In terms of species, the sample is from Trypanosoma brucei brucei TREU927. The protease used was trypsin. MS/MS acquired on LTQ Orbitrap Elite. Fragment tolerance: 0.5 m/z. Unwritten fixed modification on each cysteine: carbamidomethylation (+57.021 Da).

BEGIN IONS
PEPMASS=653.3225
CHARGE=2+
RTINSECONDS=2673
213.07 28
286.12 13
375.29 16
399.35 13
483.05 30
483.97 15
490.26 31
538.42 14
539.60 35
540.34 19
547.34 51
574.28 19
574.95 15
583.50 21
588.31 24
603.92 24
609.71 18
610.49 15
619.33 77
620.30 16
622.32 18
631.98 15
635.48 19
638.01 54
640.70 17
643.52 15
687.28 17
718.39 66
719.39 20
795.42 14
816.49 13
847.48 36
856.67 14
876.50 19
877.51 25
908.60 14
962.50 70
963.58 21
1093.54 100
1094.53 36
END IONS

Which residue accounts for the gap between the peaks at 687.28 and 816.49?
Peak-to-peak difference 129.21; matches glutamate (E), residue mass 129.04.

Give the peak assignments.
375.29	y3
490.26	y4
619.33	y5
718.39	y6
847.48	y7
962.50	y8
1093.54	y9
547.34	y9++
603.92	y10++
213.07	b2
588.31	b5
687.28	b6
816.49	b7
538.42	y9-H2O++
620.30	y5 iso1
719.39	y6 iso1
963.58	y8 iso1
1094.53	y9 iso1

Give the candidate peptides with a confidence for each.
VLMDEVEDSLR
Posterior probability: 99%
Other candidates: n/a

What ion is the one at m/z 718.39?
You are looking at y6 at m/z 718.39, which corresponds to the last 6 residues (VEDSLR), charge 1+.